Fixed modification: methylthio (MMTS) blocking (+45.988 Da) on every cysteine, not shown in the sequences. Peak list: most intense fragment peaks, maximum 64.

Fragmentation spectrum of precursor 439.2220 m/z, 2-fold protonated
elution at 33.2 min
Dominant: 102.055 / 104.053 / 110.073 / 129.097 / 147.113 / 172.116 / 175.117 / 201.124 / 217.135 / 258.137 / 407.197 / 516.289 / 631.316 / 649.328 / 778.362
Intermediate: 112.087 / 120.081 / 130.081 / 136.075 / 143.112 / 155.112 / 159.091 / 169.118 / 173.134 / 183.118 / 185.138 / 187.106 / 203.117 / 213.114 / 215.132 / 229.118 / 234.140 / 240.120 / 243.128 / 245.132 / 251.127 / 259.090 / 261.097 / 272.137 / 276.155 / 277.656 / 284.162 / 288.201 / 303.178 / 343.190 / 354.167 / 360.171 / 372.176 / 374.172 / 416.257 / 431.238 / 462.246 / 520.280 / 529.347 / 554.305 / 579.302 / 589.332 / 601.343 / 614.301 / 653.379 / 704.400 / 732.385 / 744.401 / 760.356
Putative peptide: VEEIMEK
Conf.: very high
Modified residues: none
Formula: C37H64N8O14S
Matched intensity: 36%
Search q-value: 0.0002
Species: Gallus gallus
Interpreted peaks:
E immonium: 102.055
M immonium: 104.053
y1: 147.113
a2: 201.124
b2: 229.118
y2: 276.155
EEI-H2O internal: 354.167
EEI internal: 372.176
EIM internal: 374.172
y3: 407.197
y4: 520.280
y5-H2O: 631.316
y5: 649.328
y6-H2O: 760.356
y6: 778.362

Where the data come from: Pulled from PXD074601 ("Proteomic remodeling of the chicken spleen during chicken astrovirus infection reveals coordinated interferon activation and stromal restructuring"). This one is from Gallus gallus. Conditions of this sample: strain: specific-pathogen-free White Leghorn; material: spleen; time: 4 days post-infection. For digestion, trypsin was used. Instrument for these spectra: Q Exactive.